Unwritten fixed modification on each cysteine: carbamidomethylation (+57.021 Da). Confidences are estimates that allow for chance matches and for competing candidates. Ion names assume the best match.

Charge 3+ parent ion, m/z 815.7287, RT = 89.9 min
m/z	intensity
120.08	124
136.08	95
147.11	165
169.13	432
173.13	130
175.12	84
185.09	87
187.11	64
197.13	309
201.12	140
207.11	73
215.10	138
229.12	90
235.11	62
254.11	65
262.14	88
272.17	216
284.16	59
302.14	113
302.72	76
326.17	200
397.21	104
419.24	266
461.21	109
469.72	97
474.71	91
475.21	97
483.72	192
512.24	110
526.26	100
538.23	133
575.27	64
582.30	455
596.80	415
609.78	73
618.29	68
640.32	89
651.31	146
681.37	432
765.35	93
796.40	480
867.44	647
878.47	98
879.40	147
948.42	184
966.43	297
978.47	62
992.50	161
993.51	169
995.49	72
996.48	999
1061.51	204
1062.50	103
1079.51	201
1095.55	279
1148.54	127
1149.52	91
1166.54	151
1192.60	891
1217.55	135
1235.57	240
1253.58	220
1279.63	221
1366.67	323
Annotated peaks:
y1+ +R	175.12
y2+ +P	272.17
y3+ +F	419.24
y4+ +Y	582.30
y5+ +V	681.37
y6+ +D	796.40
y7+ +A	867.44
y8+ +Q[Deamidated]	996.48
y9+ +V	1095.55
y10+ +P	1192.60
y10++	596.80
y11+ +S	1279.63
y11++	640.32
y12+ +S	1366.67
b2+ +LD	229.12
b5+ +DGH	538.23
b6+ +L	651.31
b7+ +N	765.35
b8+ +N	879.40
b9+ +S	966.43
b9++	483.72
b10+ +L	1079.51
b11+ +S	1166.54
b12+ +S	1253.58
y8-H2O+	978.47
b9-H2O+	948.42
b9-H2O++	474.71
b10-H2O+	1061.51
b10-NH3+	1062.50
b11-H2O+	1148.54
b11-NH3+	1149.52
b12-H2O+	1235.57
b12-H2O++	618.29
a2+	201.12
PV-CO internal	169.13
SP internal	185.09
DV-CO internal	187.11
PV internal	197.13
DV internal	215.10
SPV internal	284.16
PVQ[Deamidated] internal	326.17
PVQ[Deamidated]A internal	397.21
PVQ[Deamidated]AD internal	512.24
imm. F	120.08
imm. Y	136.08
b9-H2O++ isotope	475.21
Possible identities:
#1 LDDGHLNNSLSSPVQ[Deamidated]ADVYFPR [99%]
Bonds covered: 18 of 21 | From protein: Galectin-related protein (LGALSL, Q3ZCW2) | Organism: Homo sapiens

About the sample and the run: Sample origin: Homo sapiens. Proteins were digested with trypsin. Ion dissociation was performed by HCD.